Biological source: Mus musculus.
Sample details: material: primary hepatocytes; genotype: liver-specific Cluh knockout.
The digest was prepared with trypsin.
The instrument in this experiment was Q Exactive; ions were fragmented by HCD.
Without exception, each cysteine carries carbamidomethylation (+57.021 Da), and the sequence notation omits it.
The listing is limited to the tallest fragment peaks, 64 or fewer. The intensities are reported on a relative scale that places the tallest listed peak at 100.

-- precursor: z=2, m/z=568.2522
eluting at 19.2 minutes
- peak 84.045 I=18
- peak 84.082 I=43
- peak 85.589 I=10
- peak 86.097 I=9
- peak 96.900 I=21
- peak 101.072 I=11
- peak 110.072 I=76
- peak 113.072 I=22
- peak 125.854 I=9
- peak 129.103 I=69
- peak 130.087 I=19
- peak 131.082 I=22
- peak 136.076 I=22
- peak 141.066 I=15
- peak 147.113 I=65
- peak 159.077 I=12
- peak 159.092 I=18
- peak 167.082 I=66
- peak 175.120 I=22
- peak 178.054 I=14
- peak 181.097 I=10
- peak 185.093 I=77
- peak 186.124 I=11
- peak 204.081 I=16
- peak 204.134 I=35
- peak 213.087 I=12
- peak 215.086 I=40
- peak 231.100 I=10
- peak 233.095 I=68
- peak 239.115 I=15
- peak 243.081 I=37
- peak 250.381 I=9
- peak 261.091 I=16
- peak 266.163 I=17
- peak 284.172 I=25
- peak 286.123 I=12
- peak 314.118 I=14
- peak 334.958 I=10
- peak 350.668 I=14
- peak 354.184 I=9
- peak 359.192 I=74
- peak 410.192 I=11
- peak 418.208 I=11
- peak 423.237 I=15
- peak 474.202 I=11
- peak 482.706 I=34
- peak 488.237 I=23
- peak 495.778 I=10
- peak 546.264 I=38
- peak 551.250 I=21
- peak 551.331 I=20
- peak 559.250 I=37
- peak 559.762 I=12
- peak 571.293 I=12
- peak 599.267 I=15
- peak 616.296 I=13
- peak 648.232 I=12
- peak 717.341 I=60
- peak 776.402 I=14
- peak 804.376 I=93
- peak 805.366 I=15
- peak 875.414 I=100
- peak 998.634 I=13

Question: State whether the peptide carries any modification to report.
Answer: None to report.

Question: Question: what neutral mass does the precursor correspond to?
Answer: Computed: 1134.490 Da. Method: (m/z − 1.00728) × 2.

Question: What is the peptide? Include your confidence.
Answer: EMASTQEPDK (0.99)

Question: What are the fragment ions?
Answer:
84.045,E-H2O immonium
84.082,K-NH3 immonium
101.072,Q immonium
129.103,y1-H2O+
130.087,y1-NH3+
147.113,y1+
233.095,a2+
243.081,b2-H2O+
261.091,b2+
314.118,b3-H2O+
359.192,y3+
488.237,y4+
559.250,parent-H2O++
599.267,y5-NH3+
616.296,y5+
717.341,y6+
804.376,y7+
875.414,y8+

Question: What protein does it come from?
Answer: [F-actin]-monooxygenase MICAL2 (Mical2, Q8BML1), residues 598 to 607.

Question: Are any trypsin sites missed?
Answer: No, none.

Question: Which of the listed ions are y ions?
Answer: y1, y3, y4, y5, y6, y7 and y8.

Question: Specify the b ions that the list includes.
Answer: b2.